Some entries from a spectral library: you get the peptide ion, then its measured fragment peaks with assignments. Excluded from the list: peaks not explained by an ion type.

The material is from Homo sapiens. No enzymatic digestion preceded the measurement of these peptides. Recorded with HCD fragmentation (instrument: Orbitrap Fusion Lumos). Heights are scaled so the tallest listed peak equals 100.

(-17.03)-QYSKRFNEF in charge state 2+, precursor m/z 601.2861
120.081	100	Imm-F
136.076	84	Imm-Y
166.087	48	y1
247.108	54	a2
275.102	20	b2
277.119	40	y2-18
454.225	33	b7^2
464.237	23	y7^2
510.233	27	b8-17^2
518.746	71	b8^2
592.279	21	p-18^2
592.771	45	p-17^2
712.342	37	y5
793.392	24	b6
890.413	24	b7-17
907.441	42	b7
927.465	20	y7
1019.453	20	b8-17
1036.479	28	b8
Confidence: secure

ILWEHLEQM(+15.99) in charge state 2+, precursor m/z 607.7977
159.092	21	Imm-W
166.053	45	y1
199.181	100	a2
227.175	31	b2
243.134	8	LE internal
251.150	7	HL internal
276.101	17	y2-18
277.085	21	y2-17
294.112	13	y2
380.193	9	EHL internal
453.188	21	WEH internal
566.272	22	LWEH internal
651.363	9	a5
673.297	23	y5
679.356	20	b5
792.440	16	b6
802.340	11	y6
921.484	27	b7
924.422	23	y7-64
970.408	11	y7-18
971.394	30	y7-17
988.419	89	y7
1037.507	7	y8-64
1049.541	14	b8
1084.479	10	y8-17
1101.502	23	y8
Confidence: secure

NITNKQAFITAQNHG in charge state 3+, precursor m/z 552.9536
110.071	20	Imm-H
120.081	48	Imm-F
200.139	90	a2
213.098	23	y2
228.134	27	b2
327.141	15	y3
526.233	24	y5
627.285	100	y6
715.361	24	y13^2
740.369	56	y7
770.417	25	b7
887.441	20	y8
917.483	26	b8
958.467	16	y9
Confidence: secure